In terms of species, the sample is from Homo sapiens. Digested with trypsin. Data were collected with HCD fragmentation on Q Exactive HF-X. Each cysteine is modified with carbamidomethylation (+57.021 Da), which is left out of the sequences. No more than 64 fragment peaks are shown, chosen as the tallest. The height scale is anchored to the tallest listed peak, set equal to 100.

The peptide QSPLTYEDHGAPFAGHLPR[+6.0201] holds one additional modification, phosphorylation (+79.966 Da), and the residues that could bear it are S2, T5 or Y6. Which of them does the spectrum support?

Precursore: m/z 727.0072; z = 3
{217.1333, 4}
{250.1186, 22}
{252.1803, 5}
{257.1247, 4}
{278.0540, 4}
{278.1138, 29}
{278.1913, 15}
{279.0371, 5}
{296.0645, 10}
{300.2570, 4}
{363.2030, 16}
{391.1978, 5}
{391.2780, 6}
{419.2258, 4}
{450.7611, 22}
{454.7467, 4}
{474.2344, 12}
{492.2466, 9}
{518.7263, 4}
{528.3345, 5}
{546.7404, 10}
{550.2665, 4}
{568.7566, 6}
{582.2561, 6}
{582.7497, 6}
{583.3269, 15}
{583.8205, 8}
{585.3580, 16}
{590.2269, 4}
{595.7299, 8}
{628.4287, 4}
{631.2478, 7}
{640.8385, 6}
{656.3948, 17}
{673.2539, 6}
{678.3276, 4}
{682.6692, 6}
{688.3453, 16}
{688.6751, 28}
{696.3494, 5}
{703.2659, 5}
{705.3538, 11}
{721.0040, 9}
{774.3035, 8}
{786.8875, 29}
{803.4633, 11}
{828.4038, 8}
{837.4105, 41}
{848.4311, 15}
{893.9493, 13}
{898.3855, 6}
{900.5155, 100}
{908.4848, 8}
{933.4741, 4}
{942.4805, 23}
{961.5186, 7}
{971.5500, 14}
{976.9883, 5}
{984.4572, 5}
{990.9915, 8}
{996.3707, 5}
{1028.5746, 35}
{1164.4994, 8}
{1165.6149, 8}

Take y15++ at 837.4105, y16++ at 893.9493 and y17++ at 942.4805: this evidence fits S2 and not T5. On the basis of y14++ at 786.8875, y15++ at 837.4105 and y17++ at 942.4805, the site that fits is S2, not Y6. The site is S2, and the peptide is written QS[+79.9663]PLTYEDHGAPFAGHLPR[+6.0201].

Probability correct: 0.99
Fragment matches: 900.5155 = y8, 837.4105 = y15++, 1028.5746 = y10, 786.8875 = y14++, 942.4805 = y17++, 450.7611 = y8++, 656.3948 = y6, 585.3580 = y5, 583.3269 = y11++, 278.1913 = y2, 971.5500 = y9, 893.9493 = y16++, 705.3538 = y13++, 803.4633 = y7, 296.0645 = b2, 721.0040 = p-H2O+++, 595.7299 = b10-H2O++, 828.4038 = y15-H2O++, 631.2478 = b11-H2O++, 640.8385 = y12++, 391.2780 = y3, 976.9883 = y18-H3PO4++, 696.3494 = y13-H2O++, 279.0371 = b2-NH3, 996.3707 = b8-H2O, 528.3345 = y4, 278.0540 = b2-H2O, 590.2269 = b5-NH3, 933.4741 = y17-H2O++